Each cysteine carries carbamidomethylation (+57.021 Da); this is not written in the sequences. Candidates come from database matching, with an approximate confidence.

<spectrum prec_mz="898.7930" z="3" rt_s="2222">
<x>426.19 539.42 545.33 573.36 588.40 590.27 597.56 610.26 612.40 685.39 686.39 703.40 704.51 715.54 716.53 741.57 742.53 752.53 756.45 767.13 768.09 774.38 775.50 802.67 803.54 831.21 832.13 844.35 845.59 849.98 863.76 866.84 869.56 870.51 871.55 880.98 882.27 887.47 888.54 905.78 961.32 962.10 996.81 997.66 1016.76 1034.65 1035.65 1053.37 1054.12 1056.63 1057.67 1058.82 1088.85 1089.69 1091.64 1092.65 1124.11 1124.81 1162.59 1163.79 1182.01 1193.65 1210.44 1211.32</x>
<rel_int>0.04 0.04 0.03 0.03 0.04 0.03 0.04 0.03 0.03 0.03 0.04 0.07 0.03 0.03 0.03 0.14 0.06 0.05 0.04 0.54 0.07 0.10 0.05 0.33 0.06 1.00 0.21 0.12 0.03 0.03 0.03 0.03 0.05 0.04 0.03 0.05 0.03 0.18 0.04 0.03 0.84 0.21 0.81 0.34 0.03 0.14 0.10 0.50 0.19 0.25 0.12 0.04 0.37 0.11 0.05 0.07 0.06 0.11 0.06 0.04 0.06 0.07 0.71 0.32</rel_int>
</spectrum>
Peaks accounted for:
588.40  y6
716.53  y8
844.35  y10
1056.63  y12
1193.65  y13
767.13  y16++
802.67  y17++
831.21  y18++
961.32  y20++
996.81  y21++
1053.37  y22++
1088.85  y23++
1124.11  y24++
1210.44  y26++
590.27  b6
703.40  b7
774.38  b8
887.47  b9
1034.65  b10
1091.64  b11
1162.59  b12
685.39  b7-H2O
756.45  b8-H2O
704.51  b7 13C
775.50  b8 13C
888.54  b9 13C
1035.65  b10 13C
1057.67  y12 13C
Match: FQGDAALAIFGAPIEHPDGAGAALSAAR [very strong]
Modifications: none | Molecular formula: C120H184N34O37 | Bond coverage: 15 of 27 | Residues whose order the peaks leave open: F1-Q2, G3-D4, P13-E15, P17-D18, G19-A20, G21-A22, A23-R28

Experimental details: The biological material was derived from Mycobacterium tuberculosis variant bovis BCG. Sample details: strain: BCG; material: membrane vesicles; extract: SDS-PAGE in-gel tryptic digest. Cleavage enzyme: trypsin. The mass spectrometer was LTQ Orbitrap Velos Pro. Fragments were measured at unit resolution, so match them within 0.5 m/z.